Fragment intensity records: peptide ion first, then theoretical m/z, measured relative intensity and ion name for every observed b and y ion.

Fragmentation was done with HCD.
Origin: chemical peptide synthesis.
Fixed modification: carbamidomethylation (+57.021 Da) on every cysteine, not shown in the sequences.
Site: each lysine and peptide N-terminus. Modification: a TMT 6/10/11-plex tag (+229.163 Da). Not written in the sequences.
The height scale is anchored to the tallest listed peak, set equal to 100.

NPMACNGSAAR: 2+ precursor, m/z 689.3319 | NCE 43
175.119; 77.0% = y1
246.156; 4.0% = y2
317.193; 4.0% = y3
344.213; 100.0% = b1
404.225; 4.0% = y4
441.266; 10.0% = b2
461.247; 11.0% = y5
572.306; 30.0% = b3
575.290; 8.0% = y6
643.344; 30.0% = b4
735.320; 11.0% = y7
803.374; 10.0% = b5
806.357; 20.0% = y8
937.398; 10.0% = y9
974.439; 4.0% = b7
1034.451; 40.0% = y10

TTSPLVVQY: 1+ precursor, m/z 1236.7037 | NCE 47
182.081; 4.0% = y1
331.218; 86.0% = b1
432.266; 72.0% = b2
519.298; 100.0% = b3
616.350; 7.0% = b4
729.434; 24.0% = b5
828.503; 2.0% = b6

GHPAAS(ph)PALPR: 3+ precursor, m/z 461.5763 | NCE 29
175.119; 12.0% = y1
212.629; 6.0% = b2²⁺
261.155; 10.0% = b3²⁺
272.172; 13.0% = y2
277.176; 10.0% = y5²⁺
287.192; 7.0% = b1
296.674; 29.0% = b4²⁺
332.192; 10.0% = b5²⁺
385.256; 6.0% = y3
424.251; 100.0% = b2
456.293; 4.0% = y4
480.239; 21.0% = y9²⁺
499.737; 5.0% = b8²⁺
553.346; 45.0% = y5
592.340; 6.0% = b4
663.378; 2.0% = b5
720.344; 2.0% = y6
791.381; 3.0% = y7

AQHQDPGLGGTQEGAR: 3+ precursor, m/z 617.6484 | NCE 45
175.119; 18.0% = y1
246.156; 2.0% = y2
283.666; 13.0% = b3²⁺
301.207; 43.0% = b1
303.178; 19.0% = y3
347.695; 12.0% = b4²⁺
388.188; 2.0% = y8²⁺
405.209; 31.0% = b5²⁺
429.266; 100.0% = b2
432.220; 5.0% = y4
453.735; 1.0% = b6²⁺
473.241; 1.0% = y10²⁺
482.246; 3.0% = b7²⁺
560.279; 3.0% = y5
566.325; 29.0% = b3
661.326; 2.0% = y6
694.383; 4.0% = b4
718.348; 6.0% = y7
775.369; 22.0% = y8
809.410; 7.0% = b5
888.453; 5.0% = y9
945.475; 10.0% = y10
1042.528; 16.0% = y11

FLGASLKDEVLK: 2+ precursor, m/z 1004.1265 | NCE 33
376.276; 100.0% = y1
377.239; 62.0% = b1
489.360; 46.0% = y2
490.323; 47.0% = b2
547.344; 21.0% = b3
588.428; 25.0% = y3
618.381; 32.0% = b4
645.895; 46.0% = b8²⁺
695.440; 16.0% = y8²⁺
705.413; 22.0% = b5
710.416; 28.0% = b9²⁺
717.471; 87.0% = y4
730.958; 12.0% = y9²⁺
759.469; 26.0% = y10²⁺
759.950; 41.0% = b10²⁺
816.011; 45.0% = y11²⁺
816.492; 60.0% = b11²⁺
818.497; 11.0% = b6
832.498; 26.0% = y5
1175.755; 20.0% = b7
1189.756; 20.0% = y6
1290.782; 67.0% = b8
1389.872; 15.0% = y8
1419.825; 21.0% = b9
1517.930; 25.0% = y10
1631.014; 21.0% = y11
1631.977; 37.0% = b11

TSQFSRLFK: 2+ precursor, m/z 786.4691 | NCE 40
331.218; 44.0% = b1
376.276; 100.0% = y1
396.768; 2.0% = y4²⁺
418.250; 28.0% = b2
440.284; 5.0% = y5²⁺
468.759; 19.0% = b6²⁺
513.819; 5.0% = y6²⁺
523.344; 43.0% = y2
525.301; 3.0% = b7²⁺
546.308; 51.0% = b3
577.848; 6.0% = y7²⁺
598.835; 7.0% = b8²⁺
621.364; 9.0% = y8²⁺
636.428; 44.0% = y3
693.377; 32.0% = b4
792.529; 6.0% = y4
879.561; 11.0% = y5
936.510; 23.0% = b6
1026.630; 13.0% = y6
1049.594; 8.0% = b7
1154.688; 14.0% = y7
1196.662; 16.0% = b8
1241.720; 32.0% = y8

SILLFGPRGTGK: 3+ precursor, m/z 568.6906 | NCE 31
317.202; 25.0% = b1
376.276; 9.0% = y1
422.764; 11.0% = y6²⁺
430.286; 22.0% = b2
433.297; 28.0% = y2
451.274; 13.0% = y7²⁺
524.809; 14.0% = y8²⁺
534.345; 19.0% = y3
543.370; 78.0% = b3
557.353; 49.0% = b8²⁺
581.351; 23.0% = y9²⁺
585.863; 7.0% = b9²⁺
591.366; 72.0% = y4
637.893; 29.0% = y10²⁺
656.454; 100.0% = b4
664.898; 7.0% = b11²⁺
694.435; 42.0% = y11²⁺
803.523; 54.0% = b5
860.544; 49.0% = b6
901.542; 5.0% = y7

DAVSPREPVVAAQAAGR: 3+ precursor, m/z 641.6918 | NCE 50
175.119; 51.0% = y1
232.140; 13.0% = y2
303.178; 12.0% = y3
345.197; 73.0% = b1
374.215; 14.0% = y4
416.234; 100.0% = b2
428.248; 16.0% = b6²⁺
492.769; 12.0% = b7²⁺
502.273; 8.0% = y5
515.303; 86.0% = b3
541.296; 13.0% = b8²⁺
573.310; 20.0% = y6
590.830; 32.0% = b9²⁺
602.335; 84.0% = b4
640.364; 31.0% = b10²⁺
644.347; 32.0% = y7
661.370; 7.0% = y13²⁺
675.883; 22.0% = b11²⁺
699.387; 3.0% = b5
711.401; 5.0% = b12²⁺
743.416; 27.0% = y8
775.430; 4.0% = b13²⁺
789.939; 3.0% = y16²⁺
842.484; 11.0% = y9
939.537; 55.0% = y10
1068.580; 11.0% = y11
1180.652; 2.0% = b9
1279.721; 2.0% = b10
1350.758; 2.0% = b11

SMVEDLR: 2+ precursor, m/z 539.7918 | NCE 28
175.119; 5.0% = y1
288.203; 100.0% = y2
317.202; 1.0% = b1
403.230; 2.0% = y3
448.243; 2.0% = b2
547.311; 3.0% = b3
676.354; 3.0% = b4
791.381; 57.0% = b5
904.465; 1.0% = b6

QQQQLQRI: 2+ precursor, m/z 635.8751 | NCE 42
132.102; 6.0% = y1
288.203; 15.0% = y2
358.229; 91.0% = b1
416.262; 19.0% = y3
486.287; 84.0% = b2
529.346; 11.0% = y4
570.328; 6.0% = b7²⁺
614.346; 82.0% = b3
657.404; 10.0% = y5
742.405; 100.0% = b4
785.463; 11.0% = y6
855.489; 32.0% = b5
913.521; 28.0% = y7
983.547; 23.0% = b6

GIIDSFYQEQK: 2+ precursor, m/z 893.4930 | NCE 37
287.192; 56.0% = b1
376.276; 49.0% = y1
400.276; 72.0% = b2
504.334; 42.0% = y2
513.360; 29.0% = b3
628.387; 100.0% = b4
633.377; 27.0% = y3
715.419; 31.0% = b5
761.435; 21.0% = y4
862.487; 27.0% = b6
924.499; 19.0% = y5
1025.551; 16.0% = b7
1071.567; 7.0% = y6
1153.609; 12.0% = b8
1158.599; 22.0% = y7
1273.626; 10.0% = y8
1282.652; 9.0% = b9
1386.710; 7.0% = y9
1410.710; 4.0% = b10
1499.794; 1.0% = y10

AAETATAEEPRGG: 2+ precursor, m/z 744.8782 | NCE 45
133.061; 2.0% = y2
289.162; 5.0% = y3
301.207; 36.0% = b1
372.244; 25.0% = b2
386.215; 100.0% = y4
444.215; 2.0% = y9²⁺
501.287; 29.0% = b3
515.257; 9.0% = y5
602.335; 20.0% = b4
673.372; 15.0% = b5
774.419; 11.0% = b6
845.457; 6.0% = b7
887.422; 2.0% = y9
974.499; 3.0% = b8
988.469; 2.0% = y10